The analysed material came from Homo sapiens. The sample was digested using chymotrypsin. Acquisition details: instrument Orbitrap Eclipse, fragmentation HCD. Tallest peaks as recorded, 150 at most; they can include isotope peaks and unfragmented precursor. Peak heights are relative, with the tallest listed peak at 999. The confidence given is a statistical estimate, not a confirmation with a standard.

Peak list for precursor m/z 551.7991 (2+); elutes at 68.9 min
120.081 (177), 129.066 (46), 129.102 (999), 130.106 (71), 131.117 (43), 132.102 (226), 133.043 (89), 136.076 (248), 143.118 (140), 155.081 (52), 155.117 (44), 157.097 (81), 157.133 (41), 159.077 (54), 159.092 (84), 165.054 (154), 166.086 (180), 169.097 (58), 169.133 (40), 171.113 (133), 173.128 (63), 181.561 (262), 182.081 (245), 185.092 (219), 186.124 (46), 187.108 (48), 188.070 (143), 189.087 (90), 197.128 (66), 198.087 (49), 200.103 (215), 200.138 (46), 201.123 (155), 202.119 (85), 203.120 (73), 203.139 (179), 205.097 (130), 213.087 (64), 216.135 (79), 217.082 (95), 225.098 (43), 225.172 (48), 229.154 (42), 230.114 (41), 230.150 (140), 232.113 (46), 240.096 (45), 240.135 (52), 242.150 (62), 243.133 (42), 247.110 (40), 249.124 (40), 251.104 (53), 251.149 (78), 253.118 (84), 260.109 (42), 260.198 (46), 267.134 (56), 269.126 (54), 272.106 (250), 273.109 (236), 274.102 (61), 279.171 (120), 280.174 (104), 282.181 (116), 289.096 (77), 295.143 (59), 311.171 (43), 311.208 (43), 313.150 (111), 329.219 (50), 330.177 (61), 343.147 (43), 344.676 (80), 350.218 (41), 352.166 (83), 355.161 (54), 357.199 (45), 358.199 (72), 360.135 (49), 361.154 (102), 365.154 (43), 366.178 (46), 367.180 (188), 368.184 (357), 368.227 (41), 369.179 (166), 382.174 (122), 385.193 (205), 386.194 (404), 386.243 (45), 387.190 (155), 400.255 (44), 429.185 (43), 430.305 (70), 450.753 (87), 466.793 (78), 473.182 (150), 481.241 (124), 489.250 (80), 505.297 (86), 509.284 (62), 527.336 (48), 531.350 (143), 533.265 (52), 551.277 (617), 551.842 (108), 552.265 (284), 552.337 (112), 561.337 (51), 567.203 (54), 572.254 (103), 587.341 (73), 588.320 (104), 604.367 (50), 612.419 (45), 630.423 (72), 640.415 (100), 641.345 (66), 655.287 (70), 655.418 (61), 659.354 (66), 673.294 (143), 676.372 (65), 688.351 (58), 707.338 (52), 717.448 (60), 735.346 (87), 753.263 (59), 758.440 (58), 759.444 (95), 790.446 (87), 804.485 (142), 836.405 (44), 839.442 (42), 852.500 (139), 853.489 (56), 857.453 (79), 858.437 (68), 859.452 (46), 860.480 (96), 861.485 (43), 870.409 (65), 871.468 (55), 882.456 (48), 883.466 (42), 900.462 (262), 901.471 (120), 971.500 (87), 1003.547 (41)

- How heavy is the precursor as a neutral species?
  1101.584 Da, from (m/z − 1.00728) × 2.

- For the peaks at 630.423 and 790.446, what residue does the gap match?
  The residue mass of cysteine (C) with carbamidomethylation is 160.031, which matches the gap of 160.023.

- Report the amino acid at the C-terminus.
  The residue is leucine or isoleucine (L/I).

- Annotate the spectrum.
  900.46 b8, 132.10 y1, 185.09 b2, 203.14 y2, 473.18 b4, 531.35 y5, 673.29 b6, 901.47 b8 iso1, 313.15 b3, 572.25 b5, 133.04 immonium C(cam), 450.75 y8-H2O++, 790.45 y7, 971.50 b9, 157.10 a2, 630.42 y6, 655.29 b6-H2O, 430.31 y4, 295.14 b3-H2O, 882.46 b8-H2O, 612.42 y6-H2O, 883.47 b8-H2O iso1

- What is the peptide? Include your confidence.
  [+42.0106]-AAQC[+57.0215]VTKVAL
Match probability: 99%